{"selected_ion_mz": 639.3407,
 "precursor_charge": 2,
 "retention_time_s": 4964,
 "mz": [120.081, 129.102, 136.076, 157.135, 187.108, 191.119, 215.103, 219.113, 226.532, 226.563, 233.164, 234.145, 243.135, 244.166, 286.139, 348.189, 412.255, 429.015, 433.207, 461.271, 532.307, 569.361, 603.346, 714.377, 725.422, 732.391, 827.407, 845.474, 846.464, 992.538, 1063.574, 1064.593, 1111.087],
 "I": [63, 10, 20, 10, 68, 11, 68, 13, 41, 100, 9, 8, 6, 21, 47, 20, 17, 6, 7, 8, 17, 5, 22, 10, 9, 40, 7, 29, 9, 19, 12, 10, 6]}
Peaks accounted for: 234.145 = y2, 348.189 = y3, 461.271 = y4, 532.307 = y5, 603.346 = y6, 732.391 = y7, 845.474 = y8, 992.538 = y9, 1063.574 = y10, 215.103 = b2, 286.139 = b3, 433.207 = b4, 129.102 = y1-H2O, 714.377 = y7-H2O, 187.108 = a2, 191.119 = AF-CO internal, 219.113 = AF internal, 243.135 = IE internal, 120.081 = Imm-F
ID: DVAFIEAALNSK
How sure: 99%
PTMs: none | Formula: C57H92N14O19 | Explained intensity: 64% | Bond coverage: 9 of 11 | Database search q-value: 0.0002 | Precursor neutral mass: 1276.667 Da | Order taken from the database: D1-V2, S11-K12

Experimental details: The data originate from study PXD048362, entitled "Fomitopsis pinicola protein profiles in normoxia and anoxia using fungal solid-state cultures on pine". Sample species: Fomitopsis pinicola. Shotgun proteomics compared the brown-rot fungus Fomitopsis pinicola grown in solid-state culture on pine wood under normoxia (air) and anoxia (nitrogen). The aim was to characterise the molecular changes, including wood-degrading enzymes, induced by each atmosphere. Proteolysis was carried out with trypsin. Instrument used: Orbitrap Exploris 480.